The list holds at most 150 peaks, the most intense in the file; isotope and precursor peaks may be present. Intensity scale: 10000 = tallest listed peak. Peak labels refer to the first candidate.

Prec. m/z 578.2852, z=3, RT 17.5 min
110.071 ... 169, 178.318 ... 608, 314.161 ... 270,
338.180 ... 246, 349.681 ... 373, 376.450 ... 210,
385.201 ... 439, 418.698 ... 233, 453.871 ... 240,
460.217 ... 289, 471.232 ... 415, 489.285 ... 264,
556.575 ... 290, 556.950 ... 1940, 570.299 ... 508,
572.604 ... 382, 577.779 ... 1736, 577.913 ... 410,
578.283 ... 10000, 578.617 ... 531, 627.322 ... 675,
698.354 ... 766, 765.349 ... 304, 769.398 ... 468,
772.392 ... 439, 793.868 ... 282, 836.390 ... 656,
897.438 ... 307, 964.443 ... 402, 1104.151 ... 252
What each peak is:
- y4, 489.29
- y6 +M[+15.9949]E, 765.35
- y7 +A, 836.39
- y7²⁺, 418.70
- y8 +Q, 964.44
- b5, 471.23
- b6 +V, 570.30
- b7 +G, 627.32
- b7²⁺, 314.16
- b8 +A, 698.35
- b8²⁺, 349.68
- b9 +A, 769.40
- b9²⁺, 385.20
- b10 +Q, 897.44
- b16²⁺, 793.87
- y7-CH4SO, 772.39
- prec-CH4SO³⁺, 556.95
- prec-NH3³⁺, 572.60
- prec³⁺, 578.28
- prec³⁺ iso1, 578.62
ID: RAGDAVGAAQAM[+15.9949]EDARK, 99%
PTMs: oxidation on M12 | Formula: C68H117N25O26S | Share of listed intensity explained: 82% | Backbone bonds with an ion: 9 of 16 | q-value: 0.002 | Stretches of unproven order: R1-A5, M12-E13, D14-R16

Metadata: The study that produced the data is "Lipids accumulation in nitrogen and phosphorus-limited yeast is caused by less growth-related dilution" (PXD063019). The study's record names Yarrowia lipolytica and Rhodotorula toruloides. Enzyme used for proteolysis: trypsin. These are HCD spectra.